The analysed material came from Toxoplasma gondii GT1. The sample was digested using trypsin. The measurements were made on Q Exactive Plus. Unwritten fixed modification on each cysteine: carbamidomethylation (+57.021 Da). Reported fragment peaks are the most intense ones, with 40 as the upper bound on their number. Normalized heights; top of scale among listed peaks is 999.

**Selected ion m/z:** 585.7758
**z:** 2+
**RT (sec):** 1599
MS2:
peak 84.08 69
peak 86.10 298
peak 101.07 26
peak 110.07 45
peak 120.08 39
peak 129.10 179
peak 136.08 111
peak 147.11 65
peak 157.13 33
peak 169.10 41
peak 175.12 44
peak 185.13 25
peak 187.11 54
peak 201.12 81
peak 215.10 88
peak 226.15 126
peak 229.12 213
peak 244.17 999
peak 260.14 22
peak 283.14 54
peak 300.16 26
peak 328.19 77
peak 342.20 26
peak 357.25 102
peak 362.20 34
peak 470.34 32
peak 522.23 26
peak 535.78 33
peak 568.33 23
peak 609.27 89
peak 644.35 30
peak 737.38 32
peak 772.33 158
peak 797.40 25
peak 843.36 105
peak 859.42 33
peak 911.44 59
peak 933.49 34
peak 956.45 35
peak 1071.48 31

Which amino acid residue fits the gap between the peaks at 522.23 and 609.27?
They sit 87.04 apart, and that matches serine (S) (residue mass 87.03).

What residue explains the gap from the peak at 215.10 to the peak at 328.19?
The step is 113.09; leucine or isoleucine (L/I) has residue mass 113.08 and matches it.

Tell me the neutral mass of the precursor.
First m/z − 1.00728, then × 2: 1169.537 Da.

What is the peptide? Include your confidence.
1. VDLAYSCSQK, confident, 99%

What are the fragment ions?
86.10 (immonium L/I) | 129.10 (y1-H2O) | 772.33 (y6) | 136.08 (immonium Y) | 843.36 (y7) | 609.27 (y5) | 215.10 (b2) | 328.19 (b3) | 84.08 (immonium K-NH3) | 147.11 (y1) | 187.11 (a2) | 956.45 (y8) | 362.20 (y3) | 1071.48 (y9) | 101.07 (immonium Q) | 522.23 (y4) | 300.16 (internal-DLA)

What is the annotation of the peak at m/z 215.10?
The signal at m/z 215.10 corresponds to b2, namely the first 2 residues (VD), charge 1+.

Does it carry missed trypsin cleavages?
The peptide contains none.